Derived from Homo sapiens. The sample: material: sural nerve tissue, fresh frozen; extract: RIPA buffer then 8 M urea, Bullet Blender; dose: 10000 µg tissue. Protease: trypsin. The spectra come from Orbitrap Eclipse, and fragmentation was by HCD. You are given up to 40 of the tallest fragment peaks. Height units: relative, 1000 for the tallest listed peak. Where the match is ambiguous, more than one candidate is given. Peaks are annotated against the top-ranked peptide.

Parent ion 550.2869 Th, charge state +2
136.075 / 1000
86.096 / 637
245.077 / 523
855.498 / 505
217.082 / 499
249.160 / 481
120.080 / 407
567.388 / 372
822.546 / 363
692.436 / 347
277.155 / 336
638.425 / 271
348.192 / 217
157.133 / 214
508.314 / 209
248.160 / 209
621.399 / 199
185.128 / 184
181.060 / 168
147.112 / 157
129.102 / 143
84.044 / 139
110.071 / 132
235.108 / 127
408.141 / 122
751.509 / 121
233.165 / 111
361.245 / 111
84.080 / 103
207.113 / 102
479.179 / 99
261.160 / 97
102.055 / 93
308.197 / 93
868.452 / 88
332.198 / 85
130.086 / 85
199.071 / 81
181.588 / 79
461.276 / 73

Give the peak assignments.
- y1 +K, 147.112
- y2 +T, 248.160
- y3 +L, 361.245
- y4 +F, 508.314
- y5 +I, 621.399
- y6 +A, 692.436
- y7 +Y, 855.498
- b2 +DE, 245.077
- b3 +Y, 408.141
- b4 +A, 479.179
- y1-H2O, 129.102
- y1-NH3, 130.086
- a2, 217.082
- int AI-CO, 157.133
- int AI, 185.128
- int YA-CO, 207.113
- int IF-CO, 233.165
- int YA, 235.108
- int IF, 261.160
- int AIF, 332.198
- int YAI, 348.192
- imm. E-H2O, 84.044
- imm. K-NH3, 84.080
- imm. L/I, 86.096
- imm. E, 102.055
- imm. F, 120.080
- imm. Y, 136.075

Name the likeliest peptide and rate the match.
  DEYAIFLTK (confidence 0.99)